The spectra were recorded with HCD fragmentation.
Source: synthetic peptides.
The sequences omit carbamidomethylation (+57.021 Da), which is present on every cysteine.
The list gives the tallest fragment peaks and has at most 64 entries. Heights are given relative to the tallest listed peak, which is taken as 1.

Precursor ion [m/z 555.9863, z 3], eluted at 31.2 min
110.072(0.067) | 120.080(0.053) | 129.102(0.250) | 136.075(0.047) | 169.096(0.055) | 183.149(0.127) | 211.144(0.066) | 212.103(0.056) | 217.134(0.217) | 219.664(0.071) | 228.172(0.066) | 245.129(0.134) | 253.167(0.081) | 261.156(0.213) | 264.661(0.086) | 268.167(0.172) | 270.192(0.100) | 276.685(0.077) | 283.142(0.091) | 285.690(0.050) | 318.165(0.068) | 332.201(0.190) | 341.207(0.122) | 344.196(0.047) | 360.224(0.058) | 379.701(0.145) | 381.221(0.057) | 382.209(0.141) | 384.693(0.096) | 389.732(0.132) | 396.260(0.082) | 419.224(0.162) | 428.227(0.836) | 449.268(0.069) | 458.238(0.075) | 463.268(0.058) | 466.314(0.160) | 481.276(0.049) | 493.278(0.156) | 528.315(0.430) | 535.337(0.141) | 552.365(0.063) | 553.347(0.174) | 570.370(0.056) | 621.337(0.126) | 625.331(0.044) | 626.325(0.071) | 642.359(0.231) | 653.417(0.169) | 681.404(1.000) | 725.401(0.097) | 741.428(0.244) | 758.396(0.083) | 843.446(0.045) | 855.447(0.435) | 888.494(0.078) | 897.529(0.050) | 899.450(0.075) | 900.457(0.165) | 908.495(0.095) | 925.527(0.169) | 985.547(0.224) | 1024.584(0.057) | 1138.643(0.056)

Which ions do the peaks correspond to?
681.404  b6+
528.315  y5+
741.428  y7+
642.359  y6+
985.547  y9+
217.134  internal PF-CO
261.156  y2+
332.201  b6-H2O++
553.347  b5+
268.167  internal PAV
925.527  b8+
466.314  b4+
493.278  y9++
382.209  internal VNPA
535.337  b5-H2O+
245.129  internal PF
389.732  b7++
341.207  b6++
270.192  b2+
908.495  b8-NH3+
283.142  internal NPA
264.661  y5++
396.260  internal PAVK
253.167  b2-NH3+
888.494  y8+
458.238  internal PFVN
228.172  internal VK
360.224  y3+
463.268  b8++
381.221  b7-NH3++
1138.643  b10+
212.103  internal NP
169.096  internal PA
120.080  immonium F
897.529  a8+
344.196  internal PFV
625.331  y6-NH3+

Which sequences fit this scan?
#1 IRPVSQPFVNPAVKN: 0.99

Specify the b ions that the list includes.
b2, b4, b5, b6, b7, b8 and b10.

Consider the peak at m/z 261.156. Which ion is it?
Ion: y2+. m/z: 261.156. Corresponds to the last 2 residues (KN), charge 1+.

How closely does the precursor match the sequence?
From the calculated m/z, 555.9860, an error of +0.5 ppm follows.

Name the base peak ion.
mz=681.404; ion=b6+; description=the first 6 residues (IRPVSQ), charge 1+